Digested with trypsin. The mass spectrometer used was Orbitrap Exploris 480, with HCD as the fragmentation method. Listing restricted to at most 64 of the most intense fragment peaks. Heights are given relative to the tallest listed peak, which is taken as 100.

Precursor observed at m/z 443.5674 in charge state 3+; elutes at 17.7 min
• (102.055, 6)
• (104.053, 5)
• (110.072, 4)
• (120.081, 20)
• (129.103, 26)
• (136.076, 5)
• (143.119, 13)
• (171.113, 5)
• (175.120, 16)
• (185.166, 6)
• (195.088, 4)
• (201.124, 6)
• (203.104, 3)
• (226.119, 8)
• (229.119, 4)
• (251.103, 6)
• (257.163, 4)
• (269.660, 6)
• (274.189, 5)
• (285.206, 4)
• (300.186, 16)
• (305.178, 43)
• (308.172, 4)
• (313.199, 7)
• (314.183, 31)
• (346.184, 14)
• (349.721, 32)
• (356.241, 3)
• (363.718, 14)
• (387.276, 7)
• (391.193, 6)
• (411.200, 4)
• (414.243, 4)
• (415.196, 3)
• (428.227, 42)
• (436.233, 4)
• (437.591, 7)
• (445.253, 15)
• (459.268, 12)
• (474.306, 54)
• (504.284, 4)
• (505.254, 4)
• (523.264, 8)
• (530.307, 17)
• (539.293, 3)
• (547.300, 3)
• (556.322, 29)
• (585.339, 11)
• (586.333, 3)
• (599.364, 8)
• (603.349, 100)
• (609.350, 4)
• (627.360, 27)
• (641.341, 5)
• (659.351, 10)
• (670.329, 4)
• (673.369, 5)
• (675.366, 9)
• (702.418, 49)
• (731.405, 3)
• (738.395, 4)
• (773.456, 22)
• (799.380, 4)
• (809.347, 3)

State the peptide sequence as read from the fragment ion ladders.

The precursor appears at m/z 443.5674 with charge 3+; its neutral mass is 1327.680 Da.

y ladder as read from the C-terminus, with water plus a proton (19.018) as the base:
y1 175.120: +156.102 = R
y3 346.184: +171.064 = tentatively G + N, order unknown
y4 459.268: +113.084 = L/I
y5 530.307: +71.039 = A
y6 659.351: +129.044 = E
Last y ion to MH+: 669.34 = a gap, not read here

b ions in order from the N-terminus, measured from a proton (1.007):
b2 195.088: +194.081 = tentatively G + H, order unknown
b3 308.172: +113.084 = L/I
b4 436.233: +128.061 = Q
b5 523.264: +87.031 = S
b6 670.329: +147.065 = F
b7 799.380: +129.051 = E

So far the sequence reads [194.081 Da]LQSFEAL[171.064 Da]R, with masses in place of the unread parts. Mass does not tell L from I, so L stands for either.

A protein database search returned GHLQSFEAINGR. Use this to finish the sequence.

- GH: calculated 194.080, observed 194.081
- NG: calculated 171.064, observed 171.064
The whole peptide comes to 1327.663 Da, against 1327.680 measured.

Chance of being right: 0.99
Marked peaks:
* 175.120 = y(1)
* 346.184 = y(3)
* 459.268 = y(4)
* 530.307 = y(5)
* 659.351 = y(6)
* 195.088 = b(2)
* 308.172 = b(3)
* 436.233 = b(4)
* 523.264 = b(5)
* 670.329 = b(6)
* 799.380 = b(7)
* 641.341 = y(6)-H2O
* 505.254 = b(5)-H2O
* 102.055 = immonium E
* 110.072 = immonium H
* 120.081 = immonium F